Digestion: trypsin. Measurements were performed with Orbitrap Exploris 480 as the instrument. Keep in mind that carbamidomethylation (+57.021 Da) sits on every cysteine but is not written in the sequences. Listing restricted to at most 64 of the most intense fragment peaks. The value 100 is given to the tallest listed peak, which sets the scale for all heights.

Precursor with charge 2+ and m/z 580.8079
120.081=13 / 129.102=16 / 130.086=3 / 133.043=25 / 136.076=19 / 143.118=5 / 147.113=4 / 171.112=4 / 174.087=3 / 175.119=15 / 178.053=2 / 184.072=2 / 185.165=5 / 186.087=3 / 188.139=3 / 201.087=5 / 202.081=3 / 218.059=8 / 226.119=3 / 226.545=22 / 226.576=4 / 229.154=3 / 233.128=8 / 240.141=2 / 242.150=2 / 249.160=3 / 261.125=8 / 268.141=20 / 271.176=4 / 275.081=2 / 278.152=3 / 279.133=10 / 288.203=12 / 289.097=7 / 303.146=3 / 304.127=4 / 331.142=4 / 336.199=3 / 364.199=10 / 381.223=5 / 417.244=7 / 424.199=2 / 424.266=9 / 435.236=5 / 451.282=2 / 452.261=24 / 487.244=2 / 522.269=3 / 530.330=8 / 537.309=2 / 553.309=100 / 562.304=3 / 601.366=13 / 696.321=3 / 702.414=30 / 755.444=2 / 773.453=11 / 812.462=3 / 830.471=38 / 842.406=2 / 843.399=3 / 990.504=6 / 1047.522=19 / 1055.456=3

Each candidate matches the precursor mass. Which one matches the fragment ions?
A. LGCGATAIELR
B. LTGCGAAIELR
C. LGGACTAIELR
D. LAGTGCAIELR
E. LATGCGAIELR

The answer is LGCGATAIELR, option A.

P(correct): 0.99
Peak assignments:
m/z 830.471: y8
m/z 702.414: y6
m/z 133.043: immonium C(cam)
m/z 1047.522: y10
m/z 175.119: y1
m/z 601.366: y5
m/z 288.203: y2
m/z 773.453: y7
m/z 530.330: y4
m/z 417.244: y3
m/z 289.097: int(CGA)
m/z 990.504: y9
m/z 143.118: a2
m/z 331.142: b3
m/z 271.176: y2-NH3
m/z 171.112: b2
m/z 303.146: a3
m/z 812.462: y8-H2O
m/z 755.444: y7-H2O
m/z 275.081: int(GCG)
m/z 487.244: y9-NH3++